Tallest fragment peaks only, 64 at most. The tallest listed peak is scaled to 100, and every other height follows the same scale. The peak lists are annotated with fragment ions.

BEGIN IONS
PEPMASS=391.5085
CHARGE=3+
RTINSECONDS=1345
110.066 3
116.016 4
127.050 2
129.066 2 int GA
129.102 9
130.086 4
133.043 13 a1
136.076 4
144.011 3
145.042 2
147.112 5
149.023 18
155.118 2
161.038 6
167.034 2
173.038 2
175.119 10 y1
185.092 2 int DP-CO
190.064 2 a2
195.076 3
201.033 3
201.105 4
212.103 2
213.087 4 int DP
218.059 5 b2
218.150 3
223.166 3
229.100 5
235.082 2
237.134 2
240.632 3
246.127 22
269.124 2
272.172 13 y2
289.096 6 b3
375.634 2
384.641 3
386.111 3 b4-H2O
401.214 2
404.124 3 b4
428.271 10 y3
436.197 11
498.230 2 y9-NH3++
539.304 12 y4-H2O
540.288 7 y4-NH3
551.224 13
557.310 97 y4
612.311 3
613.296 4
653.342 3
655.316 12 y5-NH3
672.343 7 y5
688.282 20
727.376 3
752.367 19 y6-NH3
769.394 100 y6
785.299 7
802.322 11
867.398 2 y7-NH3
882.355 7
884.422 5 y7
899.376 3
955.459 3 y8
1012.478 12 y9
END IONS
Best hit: C(+57.02)GADPDERPR
Posterior probability: 0.99
Chemical formula: C45H73N17O18S | Error: -0.3 ppm | Matched intensity: 62% | Cleavages seen: 9 of 9 | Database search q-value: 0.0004 | Neutral mass: 1171.504 Da | Termini: one end was not made by the enzyme | Order taken from the database: none

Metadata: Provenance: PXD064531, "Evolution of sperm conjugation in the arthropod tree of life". The sample: organism: Cuerna striata; material: spermatostyles (pooled from several males); extract: SDS-PAGE gel slice, in-gel tryptic digest; fraction: gel slice 3. Proteins were proteolysed with trypsin. MS/MS acquired on Orbitrap Fusion Lumos.